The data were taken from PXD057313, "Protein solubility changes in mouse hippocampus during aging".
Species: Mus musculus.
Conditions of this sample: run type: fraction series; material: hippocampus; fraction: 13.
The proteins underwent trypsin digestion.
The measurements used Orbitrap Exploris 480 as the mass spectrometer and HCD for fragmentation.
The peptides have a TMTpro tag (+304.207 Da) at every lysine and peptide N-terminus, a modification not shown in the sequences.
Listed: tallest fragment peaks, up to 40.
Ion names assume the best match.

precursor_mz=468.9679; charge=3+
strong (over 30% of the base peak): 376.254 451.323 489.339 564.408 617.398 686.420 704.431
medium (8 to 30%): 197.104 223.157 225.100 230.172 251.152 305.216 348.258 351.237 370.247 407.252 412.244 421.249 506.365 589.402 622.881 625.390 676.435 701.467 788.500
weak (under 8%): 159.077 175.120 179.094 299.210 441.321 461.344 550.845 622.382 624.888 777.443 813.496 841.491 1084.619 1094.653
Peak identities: SH-CO internal (197.104) | HL-CO internal (223.157) | SH internal (225.100) | HL internal (251.152) | cleaved tag (305.216) | a1 (348.258) | y3++ (351.237) | b1 (376.254) | b5-H2O++ (412.244) | b5++ (421.249) | y1 (451.323) | a2 (461.344) | b2 (489.339) | y2 (564.408) | a3 (589.402) | b3 (617.398) | a4 (676.435) | b4-H2O (686.420) | y3 (701.467) | b4 (704.431) | y4 (788.500) | a5 (813.496) | b5 (841.491)
ID: ALQSHLK
How sure: 99%
Mods: only the fixed ones | Molecular formula: C51[13C]14H111N13[15N]4O16 | Monoisotopic mass: 1403.8746 Da | Error: +5.2 ppm | Bond coverage: 6 of 6 | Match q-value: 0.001 | Species: Mus musculus | Neutral mass: 1403.882 Da